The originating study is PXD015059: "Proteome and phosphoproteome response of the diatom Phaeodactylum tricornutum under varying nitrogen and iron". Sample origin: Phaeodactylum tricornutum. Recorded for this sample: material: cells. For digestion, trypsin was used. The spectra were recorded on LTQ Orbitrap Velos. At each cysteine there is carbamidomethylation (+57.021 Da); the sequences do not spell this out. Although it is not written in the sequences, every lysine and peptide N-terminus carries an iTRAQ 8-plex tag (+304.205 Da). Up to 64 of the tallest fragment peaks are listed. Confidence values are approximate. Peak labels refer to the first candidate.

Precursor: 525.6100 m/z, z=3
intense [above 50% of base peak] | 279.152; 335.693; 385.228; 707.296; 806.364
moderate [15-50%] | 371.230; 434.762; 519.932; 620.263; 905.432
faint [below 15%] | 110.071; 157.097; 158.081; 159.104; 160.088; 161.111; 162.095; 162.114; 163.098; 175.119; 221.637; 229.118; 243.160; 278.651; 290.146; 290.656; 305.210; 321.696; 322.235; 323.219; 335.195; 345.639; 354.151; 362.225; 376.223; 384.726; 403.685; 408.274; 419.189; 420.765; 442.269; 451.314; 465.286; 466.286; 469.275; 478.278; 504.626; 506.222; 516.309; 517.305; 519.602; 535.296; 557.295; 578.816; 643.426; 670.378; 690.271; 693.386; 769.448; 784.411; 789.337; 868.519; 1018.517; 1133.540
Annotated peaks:
110.071 → immonium H
175.119 → y1
221.637 → b1 2+
229.118 → DL internal
279.152 → b2 2+
290.146 → y2
305.210 → cleaved tag
335.693 → b3 2+
345.639 → y6-NH3 2+
354.151 → y6 2+
376.223 → b4-H2O 2+
385.228 → b4 2+
403.685 → y7 2+
419.189 → y3
434.762 → b5 2+
442.269 → b1
469.275 → b6-H2O 2+
478.278 → b6 2+
506.222 → y4
519.602 → prec-H2O 3+
519.932 → prec-NH3 3+
535.296 → b7 2+
557.295 → b2
578.816 → b8 2+
620.263 → y5
670.378 → b3
690.271 → y6-NH3
707.296 → y6
769.448 → b4
789.337 → y7-NH3
806.364 → y7
868.519 → b5
905.432 → y8
1018.517 → y9
1133.540 → y10
Putative IDs:
1. HDLVVSNSEDR 99%
Modifications: only the fixed ones
Molecular formula: C58[13C]7H107N20[15N]O24
Theoretical neutral mass: 1573.8003 Da
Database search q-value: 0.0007
From protein: Coatomer subunit alpha (PHATRDRAFT_21929, B7G4Z7)
Location: 270-280
Residues whose order the peaks leave open: none